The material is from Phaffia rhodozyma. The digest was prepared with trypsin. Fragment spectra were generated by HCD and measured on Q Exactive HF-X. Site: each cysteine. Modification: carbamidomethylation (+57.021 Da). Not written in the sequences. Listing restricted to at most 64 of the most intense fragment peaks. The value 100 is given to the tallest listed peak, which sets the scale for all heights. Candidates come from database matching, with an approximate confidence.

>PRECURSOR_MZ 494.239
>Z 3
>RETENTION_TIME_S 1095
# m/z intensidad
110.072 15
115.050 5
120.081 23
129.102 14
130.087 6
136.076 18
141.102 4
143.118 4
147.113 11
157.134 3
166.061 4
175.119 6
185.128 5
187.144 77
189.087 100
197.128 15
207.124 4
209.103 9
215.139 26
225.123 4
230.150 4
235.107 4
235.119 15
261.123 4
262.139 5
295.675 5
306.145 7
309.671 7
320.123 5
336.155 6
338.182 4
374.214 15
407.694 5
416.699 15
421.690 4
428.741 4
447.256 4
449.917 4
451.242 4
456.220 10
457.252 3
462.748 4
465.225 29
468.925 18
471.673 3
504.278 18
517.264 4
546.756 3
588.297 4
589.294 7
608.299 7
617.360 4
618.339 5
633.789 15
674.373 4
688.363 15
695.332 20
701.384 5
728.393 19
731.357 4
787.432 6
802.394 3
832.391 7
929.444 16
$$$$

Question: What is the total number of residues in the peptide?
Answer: The peptide is 14 residues long.

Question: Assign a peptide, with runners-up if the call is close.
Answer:
1. TISSYPHSSASSTR (confidence 99%)

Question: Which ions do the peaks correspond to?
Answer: imm H at 110.07 | imm Y at 136.08 | y1+ at 175.12 | a2+ at 187.14 | int(ST) at 189.09 | b2-H2O+ at 197.13 | int(PH-CO) at 207.12 | b2+ at 215.14 | int(PH) at 235.12 | int(YP) at 261.12 | y8-H2O++ at 407.69 | y8++ at 416.70 | y9-H2O++ at 456.22 | y9++ at 465.23 | y10++ at 546.76 | y6+ at 608.30 | y12++ at 633.79 | y7+ at 695.33 | y8+ at 832.39 | y9+ at 929.44

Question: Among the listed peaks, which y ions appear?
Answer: y1, y6, y7, y8, y9, y10 and y12.